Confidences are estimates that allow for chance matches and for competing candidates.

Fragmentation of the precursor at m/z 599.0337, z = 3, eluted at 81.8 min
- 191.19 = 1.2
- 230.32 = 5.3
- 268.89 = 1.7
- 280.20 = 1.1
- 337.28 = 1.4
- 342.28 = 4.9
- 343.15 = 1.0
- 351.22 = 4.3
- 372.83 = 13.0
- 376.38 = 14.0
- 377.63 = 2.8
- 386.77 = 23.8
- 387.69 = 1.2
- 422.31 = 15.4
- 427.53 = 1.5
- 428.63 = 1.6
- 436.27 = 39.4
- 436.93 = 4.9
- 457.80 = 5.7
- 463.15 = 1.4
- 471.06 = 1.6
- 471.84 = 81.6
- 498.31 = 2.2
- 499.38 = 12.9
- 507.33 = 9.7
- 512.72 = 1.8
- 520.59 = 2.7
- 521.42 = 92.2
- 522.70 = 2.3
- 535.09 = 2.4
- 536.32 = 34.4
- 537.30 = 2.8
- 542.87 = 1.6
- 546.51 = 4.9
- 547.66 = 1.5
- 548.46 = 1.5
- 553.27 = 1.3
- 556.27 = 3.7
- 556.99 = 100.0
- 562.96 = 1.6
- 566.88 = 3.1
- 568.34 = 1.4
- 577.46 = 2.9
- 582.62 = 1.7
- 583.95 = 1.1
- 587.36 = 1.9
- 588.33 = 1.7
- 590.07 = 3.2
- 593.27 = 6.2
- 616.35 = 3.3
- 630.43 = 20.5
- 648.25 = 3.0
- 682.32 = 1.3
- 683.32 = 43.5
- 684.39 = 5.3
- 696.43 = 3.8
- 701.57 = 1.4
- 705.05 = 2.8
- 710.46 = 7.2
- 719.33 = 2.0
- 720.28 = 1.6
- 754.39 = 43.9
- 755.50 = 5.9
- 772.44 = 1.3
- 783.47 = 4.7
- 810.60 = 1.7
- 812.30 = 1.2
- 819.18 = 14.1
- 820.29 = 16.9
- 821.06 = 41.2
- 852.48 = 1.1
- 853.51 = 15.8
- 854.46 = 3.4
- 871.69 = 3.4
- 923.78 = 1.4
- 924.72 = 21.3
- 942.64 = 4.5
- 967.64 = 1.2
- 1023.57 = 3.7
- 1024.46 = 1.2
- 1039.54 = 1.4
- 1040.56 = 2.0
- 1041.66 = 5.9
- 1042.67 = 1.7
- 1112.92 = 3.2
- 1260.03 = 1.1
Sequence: (+229.16)-K(+229.16)NAVAVAFC(+57.02)K(+229.16) (99%)
Modified residues: a TMT 6/10/11-plex tag on the N-terminus, a TMT 6/10/11-plex tag on K1, carbamidomethylation on C9 and a TMT 6/10/11-plex tag on K10; Elemental formula: C73[13C]12H142N17[15N]3O19S; Share of listed intensity explained: 68%; Organism: Paratrimastix pyriformis; Measured neutral mass: 1794.079 Da; Residues the ladder does not order: K1-N2
Peak annotations: 376.38 -> y1 | 536.32 -> y2 | 683.32 -> y3 | 754.39 -> y4 | 853.51 -> y5 | 1023.57 -> y7 | 351.22 -> b2²⁺ | 386.77 -> b3²⁺ | 871.69 -> b4 | 436.27 -> b4²⁺ | 942.64 -> b5 | 471.84 -> b5²⁺ | 1041.66 -> b6 | 521.42 -> b6²⁺ | 556.99 -> b7²⁺ | 630.43 -> b8²⁺ | 710.46 -> b9²⁺ | 924.72 -> y6 or b5-H2O | 537.30 -> y2 M+1 | 854.46 -> y5 M+1 | 1024.46 -> y7 M+1 | 1042.67 -> b6 M+1

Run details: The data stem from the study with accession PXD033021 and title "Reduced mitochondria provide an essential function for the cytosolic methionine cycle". Organism of origin: Paratrimastix pyriformis. Recorded for this sample: material: cells; tmt channels: differential centrifugation subcellular fractions (LOPIT). Cleaved with trypsin. Acquisition: CID on Orbitrap Fusion. Low-resolution MS/MS; allow 0.5 m/z on fragment masses.